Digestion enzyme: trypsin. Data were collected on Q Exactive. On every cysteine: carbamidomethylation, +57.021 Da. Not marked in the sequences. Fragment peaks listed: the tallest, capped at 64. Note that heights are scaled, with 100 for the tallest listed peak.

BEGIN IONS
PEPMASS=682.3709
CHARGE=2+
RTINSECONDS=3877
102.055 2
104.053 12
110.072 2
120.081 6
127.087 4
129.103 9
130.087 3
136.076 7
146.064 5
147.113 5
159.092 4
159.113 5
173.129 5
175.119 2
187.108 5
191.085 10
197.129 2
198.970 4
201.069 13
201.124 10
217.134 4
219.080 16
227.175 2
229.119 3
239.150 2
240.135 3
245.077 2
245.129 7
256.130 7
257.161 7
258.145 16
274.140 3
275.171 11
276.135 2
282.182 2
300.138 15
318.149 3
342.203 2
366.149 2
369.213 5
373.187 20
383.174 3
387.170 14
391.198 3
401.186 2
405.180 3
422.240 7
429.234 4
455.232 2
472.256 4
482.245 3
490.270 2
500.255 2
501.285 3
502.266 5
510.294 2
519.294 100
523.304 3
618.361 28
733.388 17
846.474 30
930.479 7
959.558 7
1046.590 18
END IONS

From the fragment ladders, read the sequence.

Taking the precursor at m/z 682.3709 with its charge of 2+, we get a neutral mass of 1362.727 Da.

Stepping through the y ions from the C-terminus, beginning from water plus a proton (19.018):
y1 147.113: +128.095 = K
y2 275.171: +128.058 = Q
y3 422.240: +147.069 = F
y4 519.294: +97.054 = P
y5 618.361: +99.067 = V
y6 733.388: +115.027 = D
y7 846.474: +113.086 = L/I
y8 959.558: +113.084 = L/I
y9 1046.590: +87.032 = S
Beyond the last y ion, up to the whole peptide (MH+): 317.14 = an unread stretch

b series | from N-terminus | start H+ (1.007):
b2 219.080: +218.073 = tentatively A + M(+15.99), or M + S, order unknown
b3 318.149: +99.069 = V
b4 405.180: +87.031 = S

Result: [218.073]VSLLDVPFQK, incomplete where a mass is shown. I and L are not distinguished.

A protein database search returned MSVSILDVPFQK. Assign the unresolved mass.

218.073 = MS (calculated 218.073)
Peptide mass: 1362.722 Da (calculated).

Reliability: 0.99
What each peak is: imm(M) = 104.053; imm(F) = 120.081; y(1)-H2O+ = 129.103; y(1)-NH3+ = 130.087; y(1)+ = 147.113; internal-SV-CO = 159.113; internal-SI-CO = 173.129; internal-SV = 187.108; a(2)+ = 191.085; internal-VP = 197.129; b(2)-H2O+ = 201.069; internal-SI = 201.124; internal-PF-CO = 217.134; b(2)+ = 219.080; internal-IL = 227.175; internal-LD = 229.119; internal-PF = 245.129; internal-SVS-H2O = 256.130; y(2)-H2O+ = 257.161; y(2)-NH3+ = 258.145; internal-SVS = 274.140; y(2)+ = 275.171; internal-FQ = 276.135; b(3)-H2O+ = 300.138; b(3)+ = 318.149; internal-ILD = 342.203; internal-PFQ = 373.187; b(4)-H2O+ = 387.170; b(4)+ = 405.180; y(3)+ = 422.240; internal-SILD = 429.234; internal-VPFQ = 472.256; b(5)-H2O+ = 500.255; y(4)-H2O+ = 501.285; y(4)-NH3+ = 502.266; y(4)+ = 519.294; y(5)+ = 618.361; y(6)+ = 733.388; y(7)+ = 846.474; y(8)+ = 959.558; y(9)+ = 1046.590